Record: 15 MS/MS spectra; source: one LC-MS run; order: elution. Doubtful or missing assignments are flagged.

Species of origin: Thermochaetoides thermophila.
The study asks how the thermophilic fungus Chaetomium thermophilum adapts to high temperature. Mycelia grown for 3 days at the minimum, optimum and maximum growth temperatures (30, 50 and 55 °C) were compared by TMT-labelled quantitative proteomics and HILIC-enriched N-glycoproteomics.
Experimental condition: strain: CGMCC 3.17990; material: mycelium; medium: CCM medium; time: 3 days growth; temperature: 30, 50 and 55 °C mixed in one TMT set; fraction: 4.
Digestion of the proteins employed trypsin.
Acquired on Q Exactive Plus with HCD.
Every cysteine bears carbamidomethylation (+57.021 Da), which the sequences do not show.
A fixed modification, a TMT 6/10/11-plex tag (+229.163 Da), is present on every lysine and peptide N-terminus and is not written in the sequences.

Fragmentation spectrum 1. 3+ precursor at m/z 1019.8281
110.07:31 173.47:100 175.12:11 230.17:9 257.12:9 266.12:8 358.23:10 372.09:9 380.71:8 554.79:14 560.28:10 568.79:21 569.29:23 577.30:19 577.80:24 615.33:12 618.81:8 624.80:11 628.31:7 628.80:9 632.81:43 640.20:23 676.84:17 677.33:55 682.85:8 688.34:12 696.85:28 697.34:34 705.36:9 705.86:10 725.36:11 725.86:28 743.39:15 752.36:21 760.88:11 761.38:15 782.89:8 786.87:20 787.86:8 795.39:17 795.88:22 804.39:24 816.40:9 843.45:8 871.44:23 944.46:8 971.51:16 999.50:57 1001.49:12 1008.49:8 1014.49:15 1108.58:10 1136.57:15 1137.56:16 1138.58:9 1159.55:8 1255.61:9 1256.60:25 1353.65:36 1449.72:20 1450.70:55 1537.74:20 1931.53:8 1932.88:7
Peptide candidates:
- QQEQQQHQQQSPPPSQQQQQQQ[+0.9840]R (45%)
- QQEQQQHQQQSPPPSQQQQQQ[+0.9840]QR (35%)
- QQEQQQHQQQSPPPSQQQQQ[+0.9840]QQR (20%)
Positional isomers that this scan does not fully resolve.
Protein match: Mitochondrial respiratory chain complexes assembly protein rca1-like protein (CTHT_0029080, G0S820); Protein positions: 231-253; Protein's organism: Chaetomium thermophilum
Annotated peaks under the best match:
- 110.07: imm H
- 175.12: y_1
- 230.17: whole tag
- 257.12: int. QQ
- 266.12: int. QH
- 358.23: b_1
- 560.28: y_4
- 568.79: b_7(2+)
- 569.29: b_7(2+) 13C
- 615.33: b_3
- 628.80: y_10(2+)
- 632.81: b_8(2+)
- 677.33: y_11(2+)
- 688.34: y_5
- 696.85: b_9(2+)
- 697.34: b_9(2+) 13C
- 725.86: y_12(2+)
- 743.39: b_4
- 752.36: b_10-NH3(2+)
- 760.88: b_10(2+)
- 761.38: b_10(2+) 13C
- 795.39: b_11-H2O(2+)
- 795.88: b_11-NH3(2+)
- 804.39: b_11(2+)
- 816.40: y_6
- 843.45: a_5
- 871.44: b_5
- 944.46: y_7
- 971.51: a_6
- 999.50: b_6
- 1136.57: b_7
- 1159.55: y_9
- 1256.60: y_10
- 1353.65: y_11
- 1450.70: y_12
- 1537.74: y_13

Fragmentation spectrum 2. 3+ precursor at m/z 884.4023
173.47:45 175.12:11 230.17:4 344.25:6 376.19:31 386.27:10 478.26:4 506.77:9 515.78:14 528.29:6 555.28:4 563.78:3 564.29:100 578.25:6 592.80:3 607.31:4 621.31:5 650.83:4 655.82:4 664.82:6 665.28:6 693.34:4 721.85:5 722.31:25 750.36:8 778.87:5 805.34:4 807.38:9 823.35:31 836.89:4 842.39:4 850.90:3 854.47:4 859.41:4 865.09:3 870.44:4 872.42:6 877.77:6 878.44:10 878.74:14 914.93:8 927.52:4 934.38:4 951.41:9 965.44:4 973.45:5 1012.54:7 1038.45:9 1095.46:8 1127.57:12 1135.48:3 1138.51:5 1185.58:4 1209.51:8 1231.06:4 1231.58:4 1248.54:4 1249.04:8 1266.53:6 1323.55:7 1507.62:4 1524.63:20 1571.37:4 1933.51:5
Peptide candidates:
- RPSSSAGTGN[-17.0265]GGSGGGGGSQTGSSDSNR (75%)
Annotated peaks:
- 175.12: y_1
- 230.17: whole tag
- 376.19: y_3
- 386.27: b_1
- 478.26: b_8-H2O(2+)
- 506.77: b_9-H2O(2+)
- 515.78: b_9(2+)
- 555.28: b_10-H2O(2+)
- 564.29: b_10(2+)
- 578.25: y_5
- 592.80: b_11(2+)
- 621.31: b_12(2+)
- 655.82: b_13-H2O(2+)
- 664.82: b_13(2+)
- 665.28: y_6
- 693.34: b_14(2+)
- 721.85: b_15(2+)
- 722.31: y_7
- 750.36: b_16(2+)
- 778.87: b_17(2+)
- 805.34: y_8-H2O
- 807.38: b_18(2+)
- 823.35: y_8
- 842.39: b_19-NH3(2+)
- 850.90: b_19(2+)
- 854.47: b_7-H2O
- 914.93: b_20(2+)
- 934.38: y_9-NH3
- 951.41: y_9
- 965.44: b_21(2+)
- 1012.54: b_9-H2O
- 1038.45: y_10
- 1095.46: y_11
- 1127.57: b_10
- 1138.51: b_25(2+)
- 1209.51: y_13
- 1266.53: y_14
- 1323.55: y_15
- 1524.63: y_18

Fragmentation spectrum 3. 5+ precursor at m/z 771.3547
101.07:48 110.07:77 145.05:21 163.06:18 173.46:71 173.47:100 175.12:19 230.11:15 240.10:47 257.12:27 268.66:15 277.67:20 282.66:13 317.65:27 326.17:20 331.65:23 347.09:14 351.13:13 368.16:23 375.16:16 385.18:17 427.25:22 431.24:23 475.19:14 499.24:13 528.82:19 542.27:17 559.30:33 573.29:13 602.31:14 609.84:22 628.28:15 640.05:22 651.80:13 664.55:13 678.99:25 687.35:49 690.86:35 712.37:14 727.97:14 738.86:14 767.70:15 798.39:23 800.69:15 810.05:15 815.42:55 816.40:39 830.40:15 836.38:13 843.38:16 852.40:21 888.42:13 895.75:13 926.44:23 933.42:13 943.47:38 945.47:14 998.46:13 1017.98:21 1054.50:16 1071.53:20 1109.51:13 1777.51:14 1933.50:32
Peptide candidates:
- S[+79.9663]QHSMSQLEHQHQHQHQQQQQQQQQQQR (90%)
Matched intensity: 41%; Bonds covered: 9 of 27; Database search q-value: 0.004; Protein match: Cutinase transcription factor 1 alpha-like protein (CTHT_0034060, G0S638); Protein positions: 653-680; Protein's organism: Chaetomium thermophilum; Stretches of unproven order: S1-H3, M5-Q20
Annotated peaks:
- 101.07: imm Q
- 110.07: imm H
- 175.12: y_1
- 282.66: b_3-H3PO4(2+)
- 326.17: b_4-H3PO4(2+)
- 331.65: b_3(2+)
- 375.16: b_4(2+)
- 385.18: int. QQQ
- 427.25: b_2-H3PO4
- 431.24: y_3
- 475.19: b_6-H2O(2+)
- 499.24: b_7-H3PO4(2+)
- 542.27: y_4-NH3
- 559.30: y_4
- 687.35: y_5
- 798.39: y_6-NH3
- 815.42: y_6
- 852.40: y_13-NH3(2+)
- 926.44: y_7-NH3
- 943.47: y_7
- 1017.98: b_15-H3PO4(2+)
- 1054.50: y_8-NH3
- 1071.53: y_8

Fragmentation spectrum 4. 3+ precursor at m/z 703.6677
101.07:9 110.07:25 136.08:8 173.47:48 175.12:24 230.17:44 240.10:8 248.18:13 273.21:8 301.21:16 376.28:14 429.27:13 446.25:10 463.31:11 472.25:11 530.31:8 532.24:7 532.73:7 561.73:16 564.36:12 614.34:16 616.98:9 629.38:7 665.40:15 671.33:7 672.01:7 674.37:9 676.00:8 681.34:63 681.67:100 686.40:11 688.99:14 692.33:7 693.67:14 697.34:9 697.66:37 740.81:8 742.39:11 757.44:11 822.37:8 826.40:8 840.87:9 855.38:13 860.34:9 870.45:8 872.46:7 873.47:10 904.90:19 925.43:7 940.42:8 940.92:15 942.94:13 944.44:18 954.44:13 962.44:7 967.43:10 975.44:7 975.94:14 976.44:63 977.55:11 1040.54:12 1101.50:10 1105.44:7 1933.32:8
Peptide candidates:
- AQTVGATESSASSTSSGSSR with a sodium ion in place of a proton (+21.982 Da) (unlocalised) (40%)
Annotated peaks:
- 101.07: imm Q
- 175.12: y_1
- 230.17: whole tag
- 273.21: a_1
- 301.21: b_1
- 429.27: b_2
- 530.31: b_3
- 629.38: b_4
- 686.40: b_5
- 697.66: p-H2O(3+)
- 740.81: y_16(2+)
- 757.44: b_6
- 840.87: y_18(2+)
- 855.38: y_9
- 904.90: y_19(2+)

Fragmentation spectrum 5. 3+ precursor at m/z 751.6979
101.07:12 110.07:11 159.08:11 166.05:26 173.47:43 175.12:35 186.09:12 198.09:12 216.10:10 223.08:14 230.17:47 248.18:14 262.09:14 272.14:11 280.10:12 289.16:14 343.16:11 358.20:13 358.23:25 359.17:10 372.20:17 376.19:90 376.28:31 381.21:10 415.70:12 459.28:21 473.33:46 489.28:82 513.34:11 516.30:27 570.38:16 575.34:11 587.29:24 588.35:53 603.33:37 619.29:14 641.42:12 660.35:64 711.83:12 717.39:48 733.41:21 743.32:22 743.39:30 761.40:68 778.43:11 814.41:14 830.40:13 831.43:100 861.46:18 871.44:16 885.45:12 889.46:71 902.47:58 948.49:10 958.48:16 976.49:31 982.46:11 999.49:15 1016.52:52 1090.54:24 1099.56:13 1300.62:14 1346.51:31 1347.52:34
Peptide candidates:
- QTGSGTQSNM[+15.9949]NANEVISNR (99%)
Matched intensity: 72%; Bonds covered: 18 of 18; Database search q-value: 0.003; Protein match: fumarate hydratase (CTHT_0012530, G0S168); Protein positions: 170-188; Protein's organism: Chaetomium thermophilum; Specificity: one end was not made by the enzyme; Stretches of unproven order: none
Annotated peaks:
- 101.07: imm Q
- 159.08: int. TG
- 175.12: y_1
- 186.09: int. NA
- 198.09: int. QS-H2O
- 216.10: int. QS
- 230.17: whole tag
- 262.09: int. NM[+15.9949]
- 272.14: y_2-NH3
- 289.16: y_2
- 343.16: int. NEV
- 358.23: b_1
- 359.17: y_3-NH3
- 376.19: y_3
- 459.28: b_2
- 489.28: y_4
- 516.30: b_3
- 575.34: a_4
- 588.35: y_5
- 603.33: b_4
- 660.35: b_5
- 717.39: y_6
- 733.41: a_6
- 743.39: b_6-H2O
- 761.40: b_6
- 814.41: y_7-NH3
- 831.43: y_7
- 861.46: a_7
- 871.44: b_7-H2O
- 885.45: y_8-NH3
- 889.46: b_7
- 902.47: y_8
- 948.49: a_8
- 958.48: b_8-H2O
- 976.49: b_8
- 999.49: y_9-NH3
- 1016.52: y_9
- 1090.54: b_9
- 1300.62: y_12-CH4SO

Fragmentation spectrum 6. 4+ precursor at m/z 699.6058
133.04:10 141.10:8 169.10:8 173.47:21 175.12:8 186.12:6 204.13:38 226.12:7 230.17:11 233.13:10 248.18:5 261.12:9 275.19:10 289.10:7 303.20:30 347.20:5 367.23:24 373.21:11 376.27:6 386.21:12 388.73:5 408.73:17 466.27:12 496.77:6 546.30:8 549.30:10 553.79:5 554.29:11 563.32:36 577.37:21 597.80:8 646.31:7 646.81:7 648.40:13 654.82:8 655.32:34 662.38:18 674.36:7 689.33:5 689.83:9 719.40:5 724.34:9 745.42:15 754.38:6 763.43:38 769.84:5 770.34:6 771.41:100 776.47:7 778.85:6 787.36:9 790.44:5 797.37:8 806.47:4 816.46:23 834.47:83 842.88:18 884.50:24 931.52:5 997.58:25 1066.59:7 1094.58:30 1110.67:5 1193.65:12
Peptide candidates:
- HPIAQTN[+0.9840]DSDSCQIIIPQSQVGR isolated at M+1 (90%)
Matched intensity: 44%; Bonds covered: 16 of 22; Protein match: Rab GDP dissociation inhibitor (CTHT_0029670, G0S8F2); Protein positions: 326-348; Protein's organism: Chaetomium thermophilum; Stretches of unproven order: P2-I3, T6-N7, S11-C12, S19-G22
Annotated peaks:
- 133.04: imm C(cam)
- 175.12: y_1
- 226.12: int. PQ
- 230.17: whole tag
- 289.10: int. CQ
- 367.23: b_1
- 386.21: y_7(2+)
- 388.73: b_5(2+)
- 496.77: b_7(2+)
- 546.30: y_5
- 554.29: b_8(2+)
- 577.37: b_3
- 597.80: b_9(2+)
- 646.31: b_10-H2O(2+)
- 646.81: b_10-H2O(2+) 13C
- 648.40: b_4
- 655.32: b_10(2+)
- 674.36: y_6
- 689.83: b_11-H2O(2+)
- 754.38: y_7-NH3
- 769.84: b_12-H2O(2+)
- 770.34: b_12-H2O(2+) 13C
- 771.41: y_7
- 776.47: b_5
- 778.85: b_12(2+)
- 842.88: b_13(2+)
- 884.50: y_8
- 997.58: y_9
- 1110.67: y_10

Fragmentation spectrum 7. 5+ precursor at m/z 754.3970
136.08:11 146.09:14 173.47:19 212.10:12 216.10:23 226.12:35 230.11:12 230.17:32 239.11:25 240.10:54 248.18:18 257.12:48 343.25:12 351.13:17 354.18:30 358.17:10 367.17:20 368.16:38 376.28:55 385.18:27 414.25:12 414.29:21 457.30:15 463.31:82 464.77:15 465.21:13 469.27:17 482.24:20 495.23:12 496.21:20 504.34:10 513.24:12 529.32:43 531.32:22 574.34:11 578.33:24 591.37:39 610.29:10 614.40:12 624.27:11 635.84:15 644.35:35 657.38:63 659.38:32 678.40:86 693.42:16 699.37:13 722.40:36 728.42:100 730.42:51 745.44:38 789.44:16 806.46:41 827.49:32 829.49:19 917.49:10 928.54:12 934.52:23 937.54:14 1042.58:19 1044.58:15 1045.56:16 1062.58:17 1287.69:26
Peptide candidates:
- LAN[+0.9840]QAVTNLAQTQQQQQQQQPQQQQSQSK isolated at M+1 (75%)
Annotated peaks:
- 212.10: int. QT-H2O
- 216.10: int. TN
- 226.12: int. QP
- 230.11: int. QT
- 230.17: whole tag
- 257.12: int. QQ
- 343.25: b_1
- 354.18: int. QQP
- 358.17: int. QTQ
- 376.28: y_1
- 385.18: int. QQQ
- 414.29: b_2
- 463.31: y_2
- 482.24: int. QQQP
- 513.24: int. QQQQ
- 529.32: b_3
- 574.34: y_3-NH3
- 591.37: y_3
- 610.29: int. PQQQQ
- 635.84: y_9-NH3(2+)
- 644.35: y_9(2+)
- 657.38: b_4
- 678.40: y_4
- 699.37: y_10-H2O(2+)
- 728.42: b_5
- 789.44: y_5-NH3
- 806.46: y_5
- 827.49: b_6
- 917.49: y_6-NH3
- 928.54: b_7
- 934.52: y_6
- 1042.58: b_8
- 1062.58: y_7
- 1287.69: y_9

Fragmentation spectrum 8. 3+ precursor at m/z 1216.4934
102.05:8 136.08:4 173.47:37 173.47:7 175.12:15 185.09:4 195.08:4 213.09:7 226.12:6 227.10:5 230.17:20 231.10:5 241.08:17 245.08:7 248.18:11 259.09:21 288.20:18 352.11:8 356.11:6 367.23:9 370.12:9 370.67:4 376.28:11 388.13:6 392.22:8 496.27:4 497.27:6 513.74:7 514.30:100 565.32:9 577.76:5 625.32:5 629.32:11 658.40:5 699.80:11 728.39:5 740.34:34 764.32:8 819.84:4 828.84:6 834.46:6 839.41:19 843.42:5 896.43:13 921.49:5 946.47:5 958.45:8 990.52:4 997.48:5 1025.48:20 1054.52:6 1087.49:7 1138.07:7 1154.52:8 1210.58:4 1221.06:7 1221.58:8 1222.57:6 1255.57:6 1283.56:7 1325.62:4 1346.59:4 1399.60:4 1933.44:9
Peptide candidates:
- HEEDVGEEEDEEEEEEEEEEDDVDPEIR isolated at M+1 (99%)
Matched intensity: 69%; Bonds covered: 20 of 27; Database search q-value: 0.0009; Protein match: Putative myosin I binding protein (CTHT_0037770, G0S869); Protein positions: 435-462; Protein's organism: Chaetomium thermophilum; Stretches of unproven order: P25-E26
Annotated peaks:
- 102.05: imm E
- 175.12: y_1
- 185.09: int. DP-CO
- 213.09: int. DP
- 227.10: int. PE
- 230.17: whole tag
- 231.10: int. EE-CO
- 241.08: int. EE-H2O
- 245.08: int. ED
- 259.09: int. EE
- 288.20: y_2
- 367.23: b_1
- 370.12: int. EEE-H2O
- 370.67: b_4(2+)
- 388.13: int. EEE
- 496.27: b_2
- 497.27: y_4-NH3
- 514.30: y_4
- 577.76: b_8(2+)
- 625.32: b_3
- 629.32: y_5
- 699.80: b_10(2+)
- 728.39: y_6
- 740.34: b_4
- 764.32: b_11(2+)
- 819.84: b_12-H2O(2+)
- 828.84: b_12(2+)
- 839.41: b_5
- 843.42: y_7
- 896.43: b_6
- 958.45: y_8
- 997.48: a_7
- 1025.48: b_7
- 1087.49: y_9
- 1154.52: b_8
- 1255.57: a_9
- 1283.56: b_9

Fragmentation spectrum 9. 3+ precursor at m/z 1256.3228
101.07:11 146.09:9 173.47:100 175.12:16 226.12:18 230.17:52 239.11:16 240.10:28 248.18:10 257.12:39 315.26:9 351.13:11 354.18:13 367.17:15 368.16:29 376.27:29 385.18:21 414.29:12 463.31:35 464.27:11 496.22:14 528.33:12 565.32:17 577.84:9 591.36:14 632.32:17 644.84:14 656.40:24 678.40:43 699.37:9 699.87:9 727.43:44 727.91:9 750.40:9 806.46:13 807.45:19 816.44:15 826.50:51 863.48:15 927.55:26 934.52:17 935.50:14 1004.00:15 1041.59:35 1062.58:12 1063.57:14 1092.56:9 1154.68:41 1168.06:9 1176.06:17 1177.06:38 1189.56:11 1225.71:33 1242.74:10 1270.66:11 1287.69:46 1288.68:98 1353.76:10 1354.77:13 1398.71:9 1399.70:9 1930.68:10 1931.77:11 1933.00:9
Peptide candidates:
- LANQAVTNLAQTQQQQQQQQPQQQQSQSK isolated at M+1 (25%)
- LANQAVTNLAQTQQQQQQQQPQ[+0.9840]QQQSQSK (25%)
- LANQAVTNLAQTQQQQQQQQPQQ[+0.9840]QQSQSK (5%)
- LANQAVTNLAQTQQQQQQQQPQQQ[+0.9840]QSQSK (5%)
Annotated peaks under the best match:
- 101.07: imm Q
- 226.12: int. QP
- 230.17: whole tag
- 257.12: int. QQ
- 315.26: a_1
- 354.18: int. QQP
- 376.27: y_1
- 385.18: int. QQQ
- 414.29: b_2
- 463.31: y_2
- 528.33: b_3
- 591.36: y_3
- 656.40: b_4
- 678.40: y_4
- 699.37: y_10-H2O(2+)
- 699.87: y_10-NH3(2+)
- 727.43: b_5
- 806.46: y_5
- 826.50: b_6
- 927.55: b_7
- 934.52: y_6
- 1041.59: b_8
- 1062.58: y_7
- 1063.57: y_7 13C
- 1092.56: y_16(2+)
- 1154.68: b_9
- 1225.71: b_10
- 1270.66: y_9-NH3
- 1287.69: y_9
- 1353.76: b_11
- 1354.77: b_11 13C
- 1398.71: y_10-NH3

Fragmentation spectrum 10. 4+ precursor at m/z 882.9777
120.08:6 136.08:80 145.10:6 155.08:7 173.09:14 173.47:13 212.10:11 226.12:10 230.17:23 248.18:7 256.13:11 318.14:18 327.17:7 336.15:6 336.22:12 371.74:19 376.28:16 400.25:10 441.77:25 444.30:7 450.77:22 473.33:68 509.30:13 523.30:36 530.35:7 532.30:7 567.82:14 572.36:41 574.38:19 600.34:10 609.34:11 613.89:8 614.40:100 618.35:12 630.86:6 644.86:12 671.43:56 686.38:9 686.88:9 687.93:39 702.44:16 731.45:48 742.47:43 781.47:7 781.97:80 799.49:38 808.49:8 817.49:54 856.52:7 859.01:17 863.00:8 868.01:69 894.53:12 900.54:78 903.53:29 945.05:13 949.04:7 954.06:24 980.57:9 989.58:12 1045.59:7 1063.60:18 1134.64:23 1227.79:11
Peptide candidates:
- TIVAGGGATEM[+15.9949]EISAYLHRYADQTVRNK isolated at M+3 (55%)
Annotated peaks:
- 136.08: imm Y
- 230.17: whole tag
- 376.28: y_1
- 444.30: b_2
- 671.43: b_5
- 856.52: b_8

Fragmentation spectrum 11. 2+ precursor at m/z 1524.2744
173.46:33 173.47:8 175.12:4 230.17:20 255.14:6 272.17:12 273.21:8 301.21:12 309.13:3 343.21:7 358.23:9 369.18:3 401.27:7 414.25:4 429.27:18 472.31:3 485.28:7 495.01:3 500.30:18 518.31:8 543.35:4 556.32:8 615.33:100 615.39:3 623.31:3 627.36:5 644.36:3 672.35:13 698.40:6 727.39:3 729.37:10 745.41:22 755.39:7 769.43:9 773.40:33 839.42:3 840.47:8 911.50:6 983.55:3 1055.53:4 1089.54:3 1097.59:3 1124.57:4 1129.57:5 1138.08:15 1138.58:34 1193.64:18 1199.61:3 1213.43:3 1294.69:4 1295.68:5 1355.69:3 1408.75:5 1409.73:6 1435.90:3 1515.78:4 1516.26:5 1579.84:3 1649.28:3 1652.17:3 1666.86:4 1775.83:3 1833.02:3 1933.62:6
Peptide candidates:
- AGAAN[+0.9840]GTPPSSGPSSGINTPNAAAAAAAAAAPR (99%)
Matched intensity: 74%; Bonds covered: 21 of 32; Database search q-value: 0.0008; Protein match: Putative SCP160 protein (CTHT_0044100, G0S906); Protein positions: 95-127; Protein's organism: Chaetomium thermophilum; Stretches of unproven order: P9-N18, P20-A22
Annotated peaks:
- 175.12: y_1
- 230.17: whole tag
- 255.14: y_2-NH3
- 272.17: y_2
- 273.21: a_1
- 301.21: b_1
- 343.21: y_3
- 358.23: b_2
- 369.18: int. PPSS
- 401.27: a_3
- 414.25: y_4
- 429.27: b_3
- 472.31: a_4
- 485.28: y_5
- 500.30: b_4
- 556.32: y_6
- 615.33: b_5
- 627.36: y_7
- 644.36: a_6
- 672.35: b_6
- 698.40: y_8
- 745.41: a_7
- 755.39: b_7-H2O
- 769.43: y_9
- 773.40: b_7
- 840.47: y_10
- 911.50: y_11
- 1089.54: y_25(2+)
- 1129.57: y_26-NH3(2+)
- 1138.08: y_26(2+)
- 1138.58: y_26(2+) 13C
- 1193.64: y_14
- 1294.69: y_15
- 1295.68: y_15 13C

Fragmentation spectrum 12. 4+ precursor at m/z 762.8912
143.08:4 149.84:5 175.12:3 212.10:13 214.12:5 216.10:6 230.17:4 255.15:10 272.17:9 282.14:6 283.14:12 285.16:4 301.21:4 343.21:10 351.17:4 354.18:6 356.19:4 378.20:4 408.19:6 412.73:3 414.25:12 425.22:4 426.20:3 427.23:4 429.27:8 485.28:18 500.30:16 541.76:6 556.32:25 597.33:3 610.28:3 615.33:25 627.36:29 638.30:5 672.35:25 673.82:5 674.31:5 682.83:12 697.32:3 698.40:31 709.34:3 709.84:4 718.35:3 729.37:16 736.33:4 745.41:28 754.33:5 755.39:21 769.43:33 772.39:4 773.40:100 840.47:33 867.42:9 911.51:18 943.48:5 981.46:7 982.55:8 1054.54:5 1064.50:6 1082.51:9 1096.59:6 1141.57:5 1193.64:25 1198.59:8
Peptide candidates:
- AGAAN[+0.9840]GTPPSSGPSSGINTPNAAAAAAAAAAPR isolated at M+1 (85%)
Matched intensity: 79%; Bonds covered: 22 of 32; Protein match: Putative SCP160 protein (CTHT_0044100, G0S906); Protein positions: 95-127; Protein's organism: Chaetomium thermophilum; Stretches of unproven order: G2-A3, P8-S10, P13-T19, N21-A22
Annotated peaks:
- 143.08: int. AA
- 175.12: y_1
- 212.10: int. PN
- 214.12: int. AAA
- 216.10: int. NT
- 230.17: whole tag
- 255.15: y_2-NH3
- 272.17: y_2
- 282.14: int. PPS
- 283.14: int. PNA
- 285.16: int. GIN
- 301.21: b_1
- 343.21: y_3
- 354.18: int. PNAA
- 414.25: y_4
- 425.22: int. PNAAA
- 426.20: int. PPSSG
- 429.27: b_3
- 485.28: y_5
- 500.30: b_4
- 556.32: y_6
- 597.33: y_14(2+)
- 615.33: b_5
- 627.36: y_7
- 672.35: b_6
- 698.40: y_8
- 745.41: a_7
- 755.39: b_7-H2O
- 769.43: y_9
- 773.40: b_7
- 840.47: y_10
- 911.51: y_11
- 1054.54: b_10
- 1096.59: y_13
- 1141.57: b_11
- 1193.64: y_14
- 1198.59: b_12

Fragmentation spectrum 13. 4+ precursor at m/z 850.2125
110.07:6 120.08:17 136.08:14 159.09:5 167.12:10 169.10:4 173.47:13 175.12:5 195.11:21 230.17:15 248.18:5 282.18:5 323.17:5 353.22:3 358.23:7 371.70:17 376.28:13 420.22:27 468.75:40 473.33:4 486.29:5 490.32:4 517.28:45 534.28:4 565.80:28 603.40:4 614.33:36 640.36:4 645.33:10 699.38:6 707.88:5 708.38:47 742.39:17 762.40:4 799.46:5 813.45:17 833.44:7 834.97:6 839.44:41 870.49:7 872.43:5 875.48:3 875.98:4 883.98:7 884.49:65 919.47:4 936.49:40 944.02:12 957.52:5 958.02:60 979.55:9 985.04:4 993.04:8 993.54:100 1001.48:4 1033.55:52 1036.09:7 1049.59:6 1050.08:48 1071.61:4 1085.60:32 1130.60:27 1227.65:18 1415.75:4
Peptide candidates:
- QQQEEEGKPLAAFALAPPPPPPPGSSAAR isolated at M+1 (99%)
Matched intensity: 84%; Bonds covered: 18 of 28; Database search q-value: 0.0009; Protein match: NECAP PHear domain-containing protein (CTHT_0030630, G0S443); Protein positions: 229-257; Protein's organism: Chaetomium thermophilum; Stretches of unproven order: Q3-E5, G7-K8, P9-L10, P23-A28
Annotated peaks:
- 120.08: imm F
- 167.12: int. PP-CO
- 169.10: int. AP
- 175.12: y_1
- 195.11: int. PP
- 230.17: whole tag
- 282.18: int. PLA
- 323.17: y_7(2+)
- 353.22: int. PLAA
- 358.23: b_1
- 371.70: y_8(2+)
- 420.22: y_9(2+)
- 468.75: y_10(2+)
- 486.29: b_2
- 517.28: y_11(2+)
- 565.80: y_12(2+)
- 614.33: y_13(2+)
- 645.33: y_7
- 699.38: b_8-H2O(2+)
- 708.38: b_8(2+)
- 742.39: y_8
- 799.46: y_23(3+)
- 813.45: b_10(2+)
- 839.44: y_9
- 872.43: b_5
- 875.48: b_12-H2O(2+)
- 875.98: b_12-NH3(2+)
- 884.49: b_12(2+)
- 919.47: y_10-NH3
- 936.49: y_10
- 958.02: b_13(2+)
- 993.54: b_14(2+)
- 1001.48: b_6
- 1033.55: y_11
- 1050.08: b_15(2+)
- 1085.60: b_16(2+)
- 1130.60: y_12
- 1227.65: y_13
- 1415.75: b_8

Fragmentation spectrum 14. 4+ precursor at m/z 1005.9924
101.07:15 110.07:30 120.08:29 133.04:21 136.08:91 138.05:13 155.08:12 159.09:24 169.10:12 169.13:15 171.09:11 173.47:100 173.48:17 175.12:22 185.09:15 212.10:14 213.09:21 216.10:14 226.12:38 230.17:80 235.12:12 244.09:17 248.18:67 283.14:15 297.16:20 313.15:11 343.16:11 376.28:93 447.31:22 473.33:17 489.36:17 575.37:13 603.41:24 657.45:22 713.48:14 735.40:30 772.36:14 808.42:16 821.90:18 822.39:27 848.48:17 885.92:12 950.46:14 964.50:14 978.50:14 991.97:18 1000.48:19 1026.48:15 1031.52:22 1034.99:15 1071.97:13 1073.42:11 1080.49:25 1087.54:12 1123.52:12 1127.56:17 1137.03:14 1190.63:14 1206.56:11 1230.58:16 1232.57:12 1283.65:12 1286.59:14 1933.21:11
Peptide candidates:
- AIADCGFEHPSEVQQTCIPQ[+0.9840]AM[+15.9949]LGGDIICQAK isolated at M+1 (85%)
Matched intensity: 39%; Bonds covered: 14 of 31; Protein match: ATP-dependent RNA helicase SUB2 (CTHT_0012740, G0S189); Protein positions: 64-95; Protein's organism: Chaetomium thermophilum; Stretches of unproven order: A1-C5, G6-H9, P10-E12, Q15-T16, P19-L23, G24-I27
Annotated peaks:
- 101.07: imm Q
- 110.07: imm H
- 120.08: imm F
- 133.04: imm C(cam)
- 230.17: whole tag
- 343.16: int. LGGD
- 376.28: y_1
- 447.31: y_2
- 575.37: y_3
- 735.40: y_4
- 772.36: b_12(2+)
- 821.90: b_13(2+)
- 822.39: b_13(2+) 13C
- 848.48: y_5
- 885.92: b_14(2+)
- 991.97: b_16-NH3(2+)
- 1000.48: b_16(2+)
- 1071.97: b_17-NH3(2+)
- 1080.49: b_17(2+)
- 1087.54: y_27(3+)
- 1137.03: b_18(2+)
- 1190.63: y_9
- 1230.58: b_9

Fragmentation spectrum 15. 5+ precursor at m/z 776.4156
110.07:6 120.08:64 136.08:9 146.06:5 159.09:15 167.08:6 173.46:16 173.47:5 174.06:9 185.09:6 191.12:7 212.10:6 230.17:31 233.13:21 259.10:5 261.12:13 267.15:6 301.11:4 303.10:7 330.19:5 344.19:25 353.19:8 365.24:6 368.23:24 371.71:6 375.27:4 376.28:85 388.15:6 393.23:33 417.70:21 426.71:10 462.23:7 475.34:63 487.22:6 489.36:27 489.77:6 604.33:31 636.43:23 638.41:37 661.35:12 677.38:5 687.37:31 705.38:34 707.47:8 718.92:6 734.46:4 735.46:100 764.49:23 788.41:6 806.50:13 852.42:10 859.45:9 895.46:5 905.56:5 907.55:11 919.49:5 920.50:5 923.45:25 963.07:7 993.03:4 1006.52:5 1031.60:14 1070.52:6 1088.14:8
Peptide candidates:
- YPNTM[+15.9949]AFFSGN[+0.9840]EVIHDLKNTTLTAPYVK isolated at M+2 (40%)
- YPNTM[+15.9949]AFFSGNEVIHDLKN[+0.9840]TTLTAPYVK isolated at M+2 (30%)
- YPNTM[+15.9949]AFFSGNEVIHDLKNTTLTAPYVK isolated at M+3 (15%)
Deamidation and a 13C precursor both add about 1 Da.
Protein match: 1,3-beta-glucanosyltransferase (CTHT_0035460, G0S6S8); Protein positions: 152-179; Protein's organism: Chaetomium thermophilum
Annotated peaks under the best match:
- 110.07: imm H
- 120.08: imm F
- 136.08: imm Y
- 212.10: int. PN
- 230.17: whole tag
- 233.13: int. PY-CO
- 261.12: int. PY
- 365.24: a_1
- 368.23: y_4(2+)
- 376.28: y_1
- 393.23: b_1
- 475.34: y_2
- 604.33: b_3
- 638.41: y_3
- 677.38: a_4
- 687.37: b_4-H2O
- 705.38: b_4
- 735.46: y_4
- 788.41: b_5-CH4SO
- 806.50: y_5
- 852.42: b_5
- 859.45: b_6-CH4SO
- 895.46: a_6
- 907.55: y_6
- 923.45: b_6
- 1006.52: b_7-CH4SO
- 1070.52: b_7